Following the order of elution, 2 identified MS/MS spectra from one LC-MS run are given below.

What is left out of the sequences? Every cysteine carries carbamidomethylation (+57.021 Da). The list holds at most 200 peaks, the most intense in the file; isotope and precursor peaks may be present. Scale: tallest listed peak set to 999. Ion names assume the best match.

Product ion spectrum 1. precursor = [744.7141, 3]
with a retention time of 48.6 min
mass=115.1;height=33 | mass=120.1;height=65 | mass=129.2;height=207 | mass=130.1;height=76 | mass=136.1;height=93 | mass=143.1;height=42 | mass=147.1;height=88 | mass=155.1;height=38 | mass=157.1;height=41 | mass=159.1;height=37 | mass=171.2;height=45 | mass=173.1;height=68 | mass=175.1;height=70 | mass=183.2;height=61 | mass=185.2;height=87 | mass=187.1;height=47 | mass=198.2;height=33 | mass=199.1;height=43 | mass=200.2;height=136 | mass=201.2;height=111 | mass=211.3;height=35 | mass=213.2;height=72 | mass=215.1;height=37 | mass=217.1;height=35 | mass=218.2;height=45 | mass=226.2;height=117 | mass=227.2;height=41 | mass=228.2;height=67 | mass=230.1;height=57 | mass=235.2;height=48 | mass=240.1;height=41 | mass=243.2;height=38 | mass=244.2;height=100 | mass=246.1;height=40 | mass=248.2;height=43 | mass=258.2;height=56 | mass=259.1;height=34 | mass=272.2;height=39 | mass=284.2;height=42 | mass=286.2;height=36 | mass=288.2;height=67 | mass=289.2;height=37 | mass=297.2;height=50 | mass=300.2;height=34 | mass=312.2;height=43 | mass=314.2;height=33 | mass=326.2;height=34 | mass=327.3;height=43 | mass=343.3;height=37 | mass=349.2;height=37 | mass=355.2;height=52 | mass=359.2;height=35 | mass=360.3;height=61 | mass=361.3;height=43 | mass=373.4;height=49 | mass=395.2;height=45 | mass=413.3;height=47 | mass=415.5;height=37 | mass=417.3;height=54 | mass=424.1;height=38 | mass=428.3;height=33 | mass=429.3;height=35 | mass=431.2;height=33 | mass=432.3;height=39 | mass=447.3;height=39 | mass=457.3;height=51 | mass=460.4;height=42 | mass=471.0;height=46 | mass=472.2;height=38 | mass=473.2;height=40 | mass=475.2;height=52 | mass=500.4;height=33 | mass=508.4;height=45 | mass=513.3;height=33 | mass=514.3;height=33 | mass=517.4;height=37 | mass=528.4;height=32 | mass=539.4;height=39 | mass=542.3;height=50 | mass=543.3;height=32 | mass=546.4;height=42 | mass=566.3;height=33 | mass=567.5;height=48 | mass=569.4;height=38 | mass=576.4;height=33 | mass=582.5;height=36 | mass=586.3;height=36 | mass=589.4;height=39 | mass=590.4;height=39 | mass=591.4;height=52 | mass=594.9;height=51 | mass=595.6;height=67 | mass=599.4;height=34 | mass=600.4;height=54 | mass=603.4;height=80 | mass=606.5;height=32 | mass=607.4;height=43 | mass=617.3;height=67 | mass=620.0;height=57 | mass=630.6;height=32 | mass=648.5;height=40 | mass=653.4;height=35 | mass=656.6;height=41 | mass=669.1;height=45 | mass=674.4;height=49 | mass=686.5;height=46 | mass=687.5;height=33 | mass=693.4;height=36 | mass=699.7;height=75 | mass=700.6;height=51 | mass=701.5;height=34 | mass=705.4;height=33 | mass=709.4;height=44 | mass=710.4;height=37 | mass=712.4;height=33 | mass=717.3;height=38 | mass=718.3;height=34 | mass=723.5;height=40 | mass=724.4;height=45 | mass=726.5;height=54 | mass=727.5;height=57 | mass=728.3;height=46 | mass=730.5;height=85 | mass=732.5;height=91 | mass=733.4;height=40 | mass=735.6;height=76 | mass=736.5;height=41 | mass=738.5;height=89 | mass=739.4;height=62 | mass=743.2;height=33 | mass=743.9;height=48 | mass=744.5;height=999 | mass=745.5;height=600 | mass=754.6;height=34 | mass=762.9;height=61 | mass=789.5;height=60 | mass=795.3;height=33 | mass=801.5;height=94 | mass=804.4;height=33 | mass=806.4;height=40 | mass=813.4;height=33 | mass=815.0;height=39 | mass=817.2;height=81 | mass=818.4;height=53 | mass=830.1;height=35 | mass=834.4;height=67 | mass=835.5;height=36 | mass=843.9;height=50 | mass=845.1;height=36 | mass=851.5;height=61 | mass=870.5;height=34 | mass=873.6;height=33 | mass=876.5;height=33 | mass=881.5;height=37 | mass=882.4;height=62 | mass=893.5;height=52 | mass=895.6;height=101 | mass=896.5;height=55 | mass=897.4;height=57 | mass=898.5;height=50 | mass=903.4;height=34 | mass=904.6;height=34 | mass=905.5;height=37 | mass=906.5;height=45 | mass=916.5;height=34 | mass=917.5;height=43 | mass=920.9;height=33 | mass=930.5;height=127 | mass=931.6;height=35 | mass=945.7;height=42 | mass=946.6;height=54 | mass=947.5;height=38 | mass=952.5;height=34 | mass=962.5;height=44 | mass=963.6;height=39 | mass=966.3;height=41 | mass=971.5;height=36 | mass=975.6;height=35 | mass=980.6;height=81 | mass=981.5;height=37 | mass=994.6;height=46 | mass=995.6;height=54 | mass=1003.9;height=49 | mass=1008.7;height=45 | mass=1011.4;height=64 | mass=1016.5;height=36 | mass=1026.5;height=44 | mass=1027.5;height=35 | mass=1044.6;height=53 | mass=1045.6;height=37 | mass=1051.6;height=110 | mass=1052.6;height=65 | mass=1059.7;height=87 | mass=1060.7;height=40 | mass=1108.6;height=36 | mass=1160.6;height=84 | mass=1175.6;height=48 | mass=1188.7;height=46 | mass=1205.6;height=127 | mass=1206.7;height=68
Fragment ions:
* 147.1 = y1
* 218.2 = y2
* 360.3 = y4
* 447.3 = y5
* 546.4 = y6
* 709.4 = y7
* 895.6 = y9
* 994.6 = y10
* 1051.6 = y11
* 1188.7 = y12
* 594.9 = y12 2+
* 699.7 = y14 2+
* 735.6 = y15 2+
* 817.2 = y16 2+
* 881.5 = y17 2+
* 945.7 = y18 2+
* 1059.7 = y20 2+
* 228.2 = b2
* 600.4 = b5
* 834.4 = b7
* 1044.6 = b9
* 591.4 = b10 2+
* 620.0 = b11 2+
* 893.5 = b16 2+
* 129.2 = y1-H2O
* 200.2 = a2 or y2-H2O
* 136.1 = immonium Y
* 835.5 = b7 13C
* 896.5 = y9 13C
* 1045.6 = b9 13C
* 1052.6 = y11 13C
Ranked matches: {"NLDKEYAPIHGVADYVSAAAK": 0.99}
Calculated mass: 2231.1222 Da
Share of listed intensity explained: 18%
From protein: Aspartate aminotransferase, mitochondrial (A0A913X1C6)
Protein positions: 87-107

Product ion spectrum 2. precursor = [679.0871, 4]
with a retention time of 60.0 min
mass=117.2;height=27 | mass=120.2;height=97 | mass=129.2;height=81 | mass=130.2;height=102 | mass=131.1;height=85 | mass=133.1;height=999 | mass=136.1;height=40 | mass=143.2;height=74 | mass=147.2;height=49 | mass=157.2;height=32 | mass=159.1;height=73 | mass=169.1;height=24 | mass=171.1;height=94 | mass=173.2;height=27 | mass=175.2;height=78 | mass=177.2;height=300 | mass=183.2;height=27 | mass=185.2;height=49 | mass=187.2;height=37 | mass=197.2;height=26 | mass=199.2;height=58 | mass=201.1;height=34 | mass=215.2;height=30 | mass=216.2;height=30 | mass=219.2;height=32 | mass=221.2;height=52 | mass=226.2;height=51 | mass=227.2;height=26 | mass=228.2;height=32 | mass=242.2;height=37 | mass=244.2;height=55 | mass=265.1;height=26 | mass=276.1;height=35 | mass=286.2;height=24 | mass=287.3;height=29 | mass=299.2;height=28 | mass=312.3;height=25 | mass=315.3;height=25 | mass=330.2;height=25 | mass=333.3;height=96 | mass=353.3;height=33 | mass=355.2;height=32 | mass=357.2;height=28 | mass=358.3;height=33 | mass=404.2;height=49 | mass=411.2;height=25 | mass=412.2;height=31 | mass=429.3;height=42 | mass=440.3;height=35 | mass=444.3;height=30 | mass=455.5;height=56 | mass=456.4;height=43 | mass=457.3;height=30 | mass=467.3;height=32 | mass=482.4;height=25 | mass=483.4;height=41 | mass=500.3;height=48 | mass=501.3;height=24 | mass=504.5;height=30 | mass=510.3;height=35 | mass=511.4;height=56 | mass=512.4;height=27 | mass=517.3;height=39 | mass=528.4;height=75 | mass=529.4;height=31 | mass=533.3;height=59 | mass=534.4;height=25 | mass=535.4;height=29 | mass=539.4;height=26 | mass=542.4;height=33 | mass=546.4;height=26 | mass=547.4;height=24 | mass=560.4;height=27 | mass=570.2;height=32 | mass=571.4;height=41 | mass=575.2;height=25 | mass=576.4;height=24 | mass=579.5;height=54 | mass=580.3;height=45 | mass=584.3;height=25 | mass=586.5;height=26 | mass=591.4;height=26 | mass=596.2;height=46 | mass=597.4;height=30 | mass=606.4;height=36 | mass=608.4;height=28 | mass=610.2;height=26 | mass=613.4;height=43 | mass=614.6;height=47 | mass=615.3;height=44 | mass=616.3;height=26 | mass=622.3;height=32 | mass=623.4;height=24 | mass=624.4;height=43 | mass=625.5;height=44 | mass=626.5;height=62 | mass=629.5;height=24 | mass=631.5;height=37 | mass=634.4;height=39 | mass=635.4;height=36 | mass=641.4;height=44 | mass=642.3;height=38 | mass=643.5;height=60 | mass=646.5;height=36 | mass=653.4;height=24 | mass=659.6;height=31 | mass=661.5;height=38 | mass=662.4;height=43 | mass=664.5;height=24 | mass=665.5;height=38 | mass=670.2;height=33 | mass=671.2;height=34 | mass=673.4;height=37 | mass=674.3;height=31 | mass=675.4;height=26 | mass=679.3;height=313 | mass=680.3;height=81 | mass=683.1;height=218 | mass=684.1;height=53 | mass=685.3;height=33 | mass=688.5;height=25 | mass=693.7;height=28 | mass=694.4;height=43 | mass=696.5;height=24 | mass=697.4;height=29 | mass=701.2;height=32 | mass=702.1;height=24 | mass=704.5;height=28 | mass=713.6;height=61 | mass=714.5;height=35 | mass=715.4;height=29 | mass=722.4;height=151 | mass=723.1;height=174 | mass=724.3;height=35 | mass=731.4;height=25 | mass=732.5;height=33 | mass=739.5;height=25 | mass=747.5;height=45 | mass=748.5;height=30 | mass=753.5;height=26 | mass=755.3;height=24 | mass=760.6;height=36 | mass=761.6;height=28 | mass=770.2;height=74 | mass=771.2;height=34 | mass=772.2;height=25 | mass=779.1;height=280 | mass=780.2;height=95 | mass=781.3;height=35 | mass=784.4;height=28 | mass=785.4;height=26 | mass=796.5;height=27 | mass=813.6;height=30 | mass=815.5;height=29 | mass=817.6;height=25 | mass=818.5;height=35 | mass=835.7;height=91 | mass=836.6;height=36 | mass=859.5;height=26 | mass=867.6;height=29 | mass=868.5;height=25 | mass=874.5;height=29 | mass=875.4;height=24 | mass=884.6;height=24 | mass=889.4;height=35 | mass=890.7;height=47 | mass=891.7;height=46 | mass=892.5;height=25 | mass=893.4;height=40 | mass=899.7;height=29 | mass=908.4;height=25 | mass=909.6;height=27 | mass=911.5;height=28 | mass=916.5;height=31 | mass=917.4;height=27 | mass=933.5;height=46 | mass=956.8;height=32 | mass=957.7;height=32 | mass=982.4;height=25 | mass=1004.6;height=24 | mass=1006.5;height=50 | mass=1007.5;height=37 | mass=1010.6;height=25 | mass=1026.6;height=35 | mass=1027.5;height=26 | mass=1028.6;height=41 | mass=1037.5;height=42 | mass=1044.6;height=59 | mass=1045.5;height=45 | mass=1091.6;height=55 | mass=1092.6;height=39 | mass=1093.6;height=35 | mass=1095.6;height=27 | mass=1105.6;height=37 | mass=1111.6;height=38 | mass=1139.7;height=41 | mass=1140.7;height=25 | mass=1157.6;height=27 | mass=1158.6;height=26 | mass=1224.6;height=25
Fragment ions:
* 147.2 = y1
* 333.3 = y2
* 533.3 = y4
* 646.5 = y5
* 818.5 = y7
* 1004.6 = y9
* 722.4 = y14 2+
* 779.1 = y15 2+
* 835.7 = y16 2+
* 171.1 = b2
* 242.2 = b3
* 528.4 = b6
* 641.4 = b7
* 916.5 = b9
* 1044.6 = b10
* 1157.6 = b11
* 129.2 = y1-H2O
* 130.2 = y1-NH3
* 159.1 = immonium W
* 529.4 = b6 13C
* 534.4 = y4 13C
* 1045.5 = b10 13C
Ranked matches: {"VAATNALCDQLIGTGHSDAATIAEWK": 0.99}
Calculated mass: 2712.3177 Da
Share of listed intensity explained: 16%

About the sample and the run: Sample organism: Exaiptasia diaphana. The study asks how the identity of the dinoflagellate symbiont (native Breviolum minutum versus non-native Symbiodinium microadriaticum or Durusdinium trenchii) shapes the host proteome and metabolome response of the anemone Aiptasia to heat stress. Inoculated anemones were kept at control temperature or ramped to 32 °C, with 5 replicate jars per symbiont and temperature, and the host fraction was analysed. Conditions of this sample: material: host tissue fraction (symbionts removed). Proteolytic enzyme: trypsin. Fragment spectra were generated by HCD and measured on Orbitrap Fusion Lumos. MS2 resolution: low (0.5 m/z tolerance).